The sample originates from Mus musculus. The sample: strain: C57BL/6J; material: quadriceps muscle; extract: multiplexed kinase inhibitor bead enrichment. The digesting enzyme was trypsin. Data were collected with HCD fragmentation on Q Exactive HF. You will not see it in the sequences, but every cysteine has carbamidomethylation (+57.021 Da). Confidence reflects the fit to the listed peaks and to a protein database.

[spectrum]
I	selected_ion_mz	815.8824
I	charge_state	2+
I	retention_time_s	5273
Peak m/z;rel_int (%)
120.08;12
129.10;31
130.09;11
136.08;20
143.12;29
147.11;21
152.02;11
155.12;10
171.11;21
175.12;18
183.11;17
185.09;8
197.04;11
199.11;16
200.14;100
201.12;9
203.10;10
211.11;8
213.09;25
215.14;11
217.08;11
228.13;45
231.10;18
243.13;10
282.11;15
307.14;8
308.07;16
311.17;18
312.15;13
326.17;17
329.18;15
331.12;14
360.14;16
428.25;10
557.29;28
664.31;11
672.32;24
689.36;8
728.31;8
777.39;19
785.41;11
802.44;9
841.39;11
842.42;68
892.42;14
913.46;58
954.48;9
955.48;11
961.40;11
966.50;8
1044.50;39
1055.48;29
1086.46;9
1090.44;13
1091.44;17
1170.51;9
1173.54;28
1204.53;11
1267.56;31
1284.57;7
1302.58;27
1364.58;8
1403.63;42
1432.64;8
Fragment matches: none made
Ranked matches: not identified
Measured neutral mass: 1629.750 Da